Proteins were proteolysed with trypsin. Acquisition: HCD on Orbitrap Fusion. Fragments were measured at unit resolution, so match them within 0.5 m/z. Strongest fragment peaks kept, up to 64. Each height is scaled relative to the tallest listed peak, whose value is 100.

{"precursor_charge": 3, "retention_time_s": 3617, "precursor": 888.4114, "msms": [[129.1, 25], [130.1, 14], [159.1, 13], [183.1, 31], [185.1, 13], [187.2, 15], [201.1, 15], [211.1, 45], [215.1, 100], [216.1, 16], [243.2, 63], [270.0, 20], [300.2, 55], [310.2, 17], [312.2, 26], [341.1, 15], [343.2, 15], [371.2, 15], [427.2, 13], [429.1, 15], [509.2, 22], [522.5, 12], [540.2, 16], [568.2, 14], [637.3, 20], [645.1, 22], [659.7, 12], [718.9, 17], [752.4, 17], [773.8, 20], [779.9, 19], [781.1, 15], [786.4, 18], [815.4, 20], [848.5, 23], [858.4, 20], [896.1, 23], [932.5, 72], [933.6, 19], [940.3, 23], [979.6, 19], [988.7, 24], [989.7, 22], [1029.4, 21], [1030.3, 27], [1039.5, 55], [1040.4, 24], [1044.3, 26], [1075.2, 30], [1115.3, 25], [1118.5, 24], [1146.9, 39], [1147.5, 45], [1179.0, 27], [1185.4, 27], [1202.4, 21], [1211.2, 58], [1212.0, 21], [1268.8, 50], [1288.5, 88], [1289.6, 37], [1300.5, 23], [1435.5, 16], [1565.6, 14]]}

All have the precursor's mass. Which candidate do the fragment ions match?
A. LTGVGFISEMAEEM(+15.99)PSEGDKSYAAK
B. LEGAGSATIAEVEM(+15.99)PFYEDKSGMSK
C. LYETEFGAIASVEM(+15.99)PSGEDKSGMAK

Answer: B
A count of matched b and y ions gives 6 for A, 19 for B and 0 for C.

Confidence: very high, 99%
Annotation:
183.1 y3++
509.2 y5+
637.3 y6+
752.4 y7+
1044.3 y9+
1288.5 y11+
1435.5 y12+
932.5 y16++
659.7 y17+++
1039.5 y18++
1075.2 y19++
1118.5 y20++
1147.5 y21++
1211.2 y23++
243.2 b2+
300.2 b3+
371.2 b4+
129.1 y1-H2O+
773.8 y13-H2O++
568.2 b7-H2O+
215.1 a2+
1289.6 y11+ iso1